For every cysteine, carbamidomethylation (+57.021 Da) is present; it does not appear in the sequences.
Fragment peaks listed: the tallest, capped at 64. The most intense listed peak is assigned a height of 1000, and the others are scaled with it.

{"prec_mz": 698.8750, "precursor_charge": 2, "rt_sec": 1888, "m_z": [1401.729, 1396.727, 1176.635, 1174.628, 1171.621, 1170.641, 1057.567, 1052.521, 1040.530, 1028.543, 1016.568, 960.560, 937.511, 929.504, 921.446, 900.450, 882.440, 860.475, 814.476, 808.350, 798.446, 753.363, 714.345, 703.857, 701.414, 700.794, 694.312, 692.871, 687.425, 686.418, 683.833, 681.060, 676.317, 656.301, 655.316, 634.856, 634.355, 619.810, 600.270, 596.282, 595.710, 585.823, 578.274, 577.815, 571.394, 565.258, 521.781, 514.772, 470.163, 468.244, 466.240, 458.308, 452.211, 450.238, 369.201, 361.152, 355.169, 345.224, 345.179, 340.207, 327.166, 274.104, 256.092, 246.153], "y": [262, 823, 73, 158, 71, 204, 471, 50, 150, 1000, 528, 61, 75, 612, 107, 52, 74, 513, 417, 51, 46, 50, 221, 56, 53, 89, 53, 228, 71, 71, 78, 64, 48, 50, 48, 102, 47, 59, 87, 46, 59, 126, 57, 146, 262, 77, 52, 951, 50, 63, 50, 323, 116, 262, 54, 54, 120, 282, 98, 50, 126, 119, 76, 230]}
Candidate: EPIQDQDIIVAR, leaning, 65% / EPLQDQDIIVAR, doubtful, 35%
The sequence fits with Ile and with Leu.
Neutral mass: 1395.735 Da
Peaks accounted for (best match): y2 = 246.153; y3 = 345.224; b4-H2O = 450.238; y4 = 458.308; b4 = 468.244; b5-H2O = 565.258; y5 = 571.394; y10^2+ = 585.823; y11^2+ = 634.355; y6 = 686.418; b6-NH3 = 694.312; b7-H2O = 808.350; y7 = 814.476; y8 = 929.504; y9-NH3 = 1040.530; b9 = 1052.521; y9 = 1057.567; y10 = 1170.641

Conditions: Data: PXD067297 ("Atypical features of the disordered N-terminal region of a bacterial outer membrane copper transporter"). Sample from Caulobacter vibrioides NA1000. Experimental condition: strain: NA1000; medium: PYE. Digestion of the proteins employed trypsin. Recorded on timsTOF Pro.